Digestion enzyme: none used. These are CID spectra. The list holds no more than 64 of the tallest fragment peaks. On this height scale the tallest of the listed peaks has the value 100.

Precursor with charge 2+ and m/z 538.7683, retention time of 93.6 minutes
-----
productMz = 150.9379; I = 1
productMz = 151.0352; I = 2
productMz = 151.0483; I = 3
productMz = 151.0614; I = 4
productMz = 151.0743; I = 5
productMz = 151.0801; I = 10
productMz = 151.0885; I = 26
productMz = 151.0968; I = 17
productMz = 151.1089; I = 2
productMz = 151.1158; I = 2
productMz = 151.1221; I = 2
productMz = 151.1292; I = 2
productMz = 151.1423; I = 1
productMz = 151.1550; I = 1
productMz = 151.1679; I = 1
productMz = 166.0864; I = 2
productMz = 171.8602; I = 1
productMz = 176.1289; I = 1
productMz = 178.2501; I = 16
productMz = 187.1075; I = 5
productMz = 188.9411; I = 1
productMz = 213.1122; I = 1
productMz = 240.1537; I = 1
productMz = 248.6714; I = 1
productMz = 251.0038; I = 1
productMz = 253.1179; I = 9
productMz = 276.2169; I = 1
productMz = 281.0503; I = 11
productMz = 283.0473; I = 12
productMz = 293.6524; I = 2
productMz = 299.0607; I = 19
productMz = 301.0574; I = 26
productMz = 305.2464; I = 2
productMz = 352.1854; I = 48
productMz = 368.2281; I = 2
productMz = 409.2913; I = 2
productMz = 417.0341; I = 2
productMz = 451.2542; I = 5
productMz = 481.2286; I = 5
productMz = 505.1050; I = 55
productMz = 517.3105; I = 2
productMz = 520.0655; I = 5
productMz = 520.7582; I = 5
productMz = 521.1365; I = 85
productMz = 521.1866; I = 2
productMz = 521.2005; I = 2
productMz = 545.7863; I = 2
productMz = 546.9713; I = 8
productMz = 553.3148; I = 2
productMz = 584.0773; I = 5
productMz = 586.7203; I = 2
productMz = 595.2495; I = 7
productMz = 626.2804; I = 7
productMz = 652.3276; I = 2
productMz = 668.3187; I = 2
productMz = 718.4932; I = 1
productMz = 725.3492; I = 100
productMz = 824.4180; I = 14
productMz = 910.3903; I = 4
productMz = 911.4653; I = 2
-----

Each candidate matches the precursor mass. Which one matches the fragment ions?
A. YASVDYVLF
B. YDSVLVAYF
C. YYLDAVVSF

Best fit: C
Series b and y, matched ions: 2 for A, 2 for B and 7 for C.

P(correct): 99%
Fragment ions: 725.3492 = b6, 352.1854 = y3, 824.4180 = b7, 253.1179 = y2, 626.2804 = b5, 451.2542 = y4, 166.0864 = y1